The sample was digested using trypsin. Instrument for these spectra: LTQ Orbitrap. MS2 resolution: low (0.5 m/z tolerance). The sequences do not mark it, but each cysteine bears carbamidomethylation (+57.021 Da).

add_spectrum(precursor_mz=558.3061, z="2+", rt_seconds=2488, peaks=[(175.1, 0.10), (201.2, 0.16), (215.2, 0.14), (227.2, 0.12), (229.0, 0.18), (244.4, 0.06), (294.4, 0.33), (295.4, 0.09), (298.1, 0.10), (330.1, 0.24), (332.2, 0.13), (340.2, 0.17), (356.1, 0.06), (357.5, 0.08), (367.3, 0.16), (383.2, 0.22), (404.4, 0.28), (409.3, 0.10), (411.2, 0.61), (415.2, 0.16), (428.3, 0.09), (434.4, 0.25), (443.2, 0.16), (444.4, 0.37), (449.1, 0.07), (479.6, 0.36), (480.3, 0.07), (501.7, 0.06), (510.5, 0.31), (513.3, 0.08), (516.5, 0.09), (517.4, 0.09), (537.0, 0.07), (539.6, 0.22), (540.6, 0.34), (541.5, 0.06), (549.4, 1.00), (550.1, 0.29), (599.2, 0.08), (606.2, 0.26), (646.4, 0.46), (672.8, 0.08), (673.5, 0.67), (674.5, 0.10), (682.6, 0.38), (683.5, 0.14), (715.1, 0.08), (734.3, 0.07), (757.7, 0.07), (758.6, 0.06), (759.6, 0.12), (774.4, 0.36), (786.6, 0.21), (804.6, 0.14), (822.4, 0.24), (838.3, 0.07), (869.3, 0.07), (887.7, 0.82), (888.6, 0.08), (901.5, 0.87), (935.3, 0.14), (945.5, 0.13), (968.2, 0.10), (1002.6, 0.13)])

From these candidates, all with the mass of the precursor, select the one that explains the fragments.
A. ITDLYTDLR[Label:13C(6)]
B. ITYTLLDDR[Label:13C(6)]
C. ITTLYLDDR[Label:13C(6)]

(A)

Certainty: almost certain
Labelled peaks: 215.2: b2; 294.4: y2; 330.1: b3; 409.3: y3; 443.2: b4; 501.7: y8++; 510.5: y4; 549.4: prec-H2O++; 673.5: y5; 674.5: y5 isotope; 786.6: y6; 804.6: b7-H2O; 822.4: b7; 901.5: y7; 1002.6: y8